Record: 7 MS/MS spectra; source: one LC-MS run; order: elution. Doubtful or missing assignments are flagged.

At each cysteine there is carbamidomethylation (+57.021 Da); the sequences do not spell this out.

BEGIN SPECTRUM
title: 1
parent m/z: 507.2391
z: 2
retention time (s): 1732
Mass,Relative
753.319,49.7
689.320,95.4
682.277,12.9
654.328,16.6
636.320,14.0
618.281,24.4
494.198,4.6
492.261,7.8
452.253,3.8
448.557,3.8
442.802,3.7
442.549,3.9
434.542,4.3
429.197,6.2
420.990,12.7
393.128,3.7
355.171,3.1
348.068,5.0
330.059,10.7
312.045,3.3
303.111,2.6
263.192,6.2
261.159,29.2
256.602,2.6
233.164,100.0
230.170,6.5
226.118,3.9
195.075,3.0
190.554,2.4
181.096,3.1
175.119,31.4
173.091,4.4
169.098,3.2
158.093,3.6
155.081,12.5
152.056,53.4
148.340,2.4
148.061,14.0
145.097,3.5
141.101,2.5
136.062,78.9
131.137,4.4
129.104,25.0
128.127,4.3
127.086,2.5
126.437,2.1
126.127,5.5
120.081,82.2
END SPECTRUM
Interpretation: FIASTGM[Oxidation]DR
Confidence: weak
Marked peaks: 233.164 -> a2 | 689.320 -> y7-CH4SO | 120.081 -> imm(F) | 753.319 -> y7 | 175.119 -> y1 | 261.159 -> b2 | 618.281 -> y6-CH4SO | 682.277 -> y6 | 494.198 -> y4 | 158.093 -> y1-NH3

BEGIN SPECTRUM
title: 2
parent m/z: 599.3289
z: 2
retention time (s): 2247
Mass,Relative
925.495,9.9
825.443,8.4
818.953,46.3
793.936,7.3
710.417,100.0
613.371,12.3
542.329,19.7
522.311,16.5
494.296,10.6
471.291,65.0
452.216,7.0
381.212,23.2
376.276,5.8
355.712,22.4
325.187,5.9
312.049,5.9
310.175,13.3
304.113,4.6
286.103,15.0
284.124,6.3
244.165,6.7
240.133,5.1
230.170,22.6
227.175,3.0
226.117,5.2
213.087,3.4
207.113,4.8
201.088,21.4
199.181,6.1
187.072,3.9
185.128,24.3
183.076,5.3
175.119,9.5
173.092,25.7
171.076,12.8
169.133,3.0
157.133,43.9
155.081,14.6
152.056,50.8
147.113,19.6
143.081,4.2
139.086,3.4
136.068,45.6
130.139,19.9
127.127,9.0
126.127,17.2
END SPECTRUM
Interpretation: ALSTDPAAPNLK
Confidence: strong
Elemental formula: C52H88N14O18
Mass error: +2.6 ppm
Marked peaks: 710.417 -> y7 | 471.291 -> y4 | 157.133 -> a2 | 185.128 -> b2 | 355.712 -> y7++ | 542.329 -> y5 | 147.113 -> y1 | 286.103 -> int. STD-H2O | 613.371 -> y6 | 825.443 -> y8 | 244.165 -> a3 | 284.124 -> int. DPA | 325.187 -> int. PNL | 240.133 -> int. PAA | 304.113 -> int. STD | 143.081 -> int. AA | 213.087 -> int. DP

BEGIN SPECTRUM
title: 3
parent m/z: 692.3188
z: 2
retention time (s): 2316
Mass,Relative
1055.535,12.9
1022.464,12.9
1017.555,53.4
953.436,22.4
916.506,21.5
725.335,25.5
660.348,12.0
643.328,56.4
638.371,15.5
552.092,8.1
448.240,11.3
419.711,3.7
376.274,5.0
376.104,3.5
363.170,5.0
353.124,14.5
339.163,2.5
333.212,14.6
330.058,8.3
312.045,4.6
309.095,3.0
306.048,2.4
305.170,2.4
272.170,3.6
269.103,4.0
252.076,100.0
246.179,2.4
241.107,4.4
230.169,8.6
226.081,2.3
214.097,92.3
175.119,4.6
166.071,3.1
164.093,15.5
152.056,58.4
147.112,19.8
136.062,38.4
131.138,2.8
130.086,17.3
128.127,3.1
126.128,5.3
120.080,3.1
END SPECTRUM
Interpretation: no peptide assigned

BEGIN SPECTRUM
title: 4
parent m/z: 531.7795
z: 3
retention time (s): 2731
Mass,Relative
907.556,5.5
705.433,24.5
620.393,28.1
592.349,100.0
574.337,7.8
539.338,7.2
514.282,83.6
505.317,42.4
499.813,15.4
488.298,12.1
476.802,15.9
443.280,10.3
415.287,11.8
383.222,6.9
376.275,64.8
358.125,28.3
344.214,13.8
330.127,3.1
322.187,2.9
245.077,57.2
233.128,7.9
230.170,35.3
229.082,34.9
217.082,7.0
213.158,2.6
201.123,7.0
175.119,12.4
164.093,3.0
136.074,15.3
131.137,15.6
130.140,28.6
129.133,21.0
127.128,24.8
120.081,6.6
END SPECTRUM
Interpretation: unidentified

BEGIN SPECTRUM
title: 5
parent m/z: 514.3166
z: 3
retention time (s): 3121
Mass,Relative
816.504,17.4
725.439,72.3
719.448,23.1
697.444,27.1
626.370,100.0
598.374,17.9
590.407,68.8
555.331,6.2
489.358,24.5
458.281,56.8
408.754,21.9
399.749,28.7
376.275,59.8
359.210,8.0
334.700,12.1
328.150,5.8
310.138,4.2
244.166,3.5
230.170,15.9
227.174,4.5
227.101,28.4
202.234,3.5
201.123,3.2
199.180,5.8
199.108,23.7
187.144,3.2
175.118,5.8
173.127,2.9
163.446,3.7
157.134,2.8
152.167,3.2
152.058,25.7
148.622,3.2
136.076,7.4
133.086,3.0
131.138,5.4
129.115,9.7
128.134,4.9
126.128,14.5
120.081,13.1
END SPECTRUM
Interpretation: unidentified

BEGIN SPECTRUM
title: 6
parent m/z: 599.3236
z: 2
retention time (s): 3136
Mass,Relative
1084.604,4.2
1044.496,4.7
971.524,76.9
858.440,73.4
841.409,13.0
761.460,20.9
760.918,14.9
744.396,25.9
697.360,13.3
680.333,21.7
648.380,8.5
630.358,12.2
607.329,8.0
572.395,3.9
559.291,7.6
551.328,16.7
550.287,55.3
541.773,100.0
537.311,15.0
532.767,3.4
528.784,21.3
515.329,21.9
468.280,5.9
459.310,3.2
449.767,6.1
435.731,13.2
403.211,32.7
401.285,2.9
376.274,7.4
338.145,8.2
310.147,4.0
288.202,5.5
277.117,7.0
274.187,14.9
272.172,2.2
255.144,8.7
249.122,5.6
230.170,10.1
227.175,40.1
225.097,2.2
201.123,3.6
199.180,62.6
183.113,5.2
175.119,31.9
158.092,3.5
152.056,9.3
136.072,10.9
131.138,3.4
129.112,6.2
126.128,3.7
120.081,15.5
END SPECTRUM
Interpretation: no confident match

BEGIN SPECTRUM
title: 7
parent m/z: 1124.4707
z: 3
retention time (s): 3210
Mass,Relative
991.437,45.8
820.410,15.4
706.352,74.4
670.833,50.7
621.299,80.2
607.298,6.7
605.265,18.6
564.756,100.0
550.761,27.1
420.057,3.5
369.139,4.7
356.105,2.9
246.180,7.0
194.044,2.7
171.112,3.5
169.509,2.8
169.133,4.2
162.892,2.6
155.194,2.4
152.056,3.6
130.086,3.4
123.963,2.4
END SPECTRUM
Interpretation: none found

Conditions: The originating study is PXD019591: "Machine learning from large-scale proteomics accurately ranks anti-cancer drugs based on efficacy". Sample from Homo sapiens. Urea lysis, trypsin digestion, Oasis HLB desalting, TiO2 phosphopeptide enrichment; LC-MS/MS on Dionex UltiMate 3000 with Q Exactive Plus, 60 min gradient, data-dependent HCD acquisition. Cleavage enzyme: trypsin. Instrument of acquisition: Q Exactive Plus.